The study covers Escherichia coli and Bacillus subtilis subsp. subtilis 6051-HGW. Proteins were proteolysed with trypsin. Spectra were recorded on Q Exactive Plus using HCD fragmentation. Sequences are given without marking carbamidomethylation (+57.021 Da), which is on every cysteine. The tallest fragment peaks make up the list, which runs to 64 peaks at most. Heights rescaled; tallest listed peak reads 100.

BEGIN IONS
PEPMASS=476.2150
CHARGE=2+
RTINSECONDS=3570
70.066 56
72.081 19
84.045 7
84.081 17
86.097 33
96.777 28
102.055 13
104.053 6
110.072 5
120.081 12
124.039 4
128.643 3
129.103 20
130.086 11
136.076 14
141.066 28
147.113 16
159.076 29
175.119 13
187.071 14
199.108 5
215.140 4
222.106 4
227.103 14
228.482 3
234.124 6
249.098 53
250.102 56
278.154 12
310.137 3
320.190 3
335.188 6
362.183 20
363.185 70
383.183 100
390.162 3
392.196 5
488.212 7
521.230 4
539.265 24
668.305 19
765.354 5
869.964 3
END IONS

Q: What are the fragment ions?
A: y1 = 147.113, y2 = 278.154, y3 = 392.196, y4 = 539.265, y5 = 668.305, y6 = 765.354, y6++ = 383.183, b2 = 187.071, y1-H2O = 129.103, y1-NH3 = 130.086, a2 = 159.076, internal-PEFN = 488.212, immonium P = 70.066, immonium E-H2O = 84.045, immonium K-NH3 = 84.081, immonium E = 102.055, immonium M = 104.053, immonium F = 120.081

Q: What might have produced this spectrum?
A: {"GEPEFNMK": "99%"}

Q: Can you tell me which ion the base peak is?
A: m/z 383.183 is identified as y6++, representing the last 6 residues (PEFNMK), charge 2+.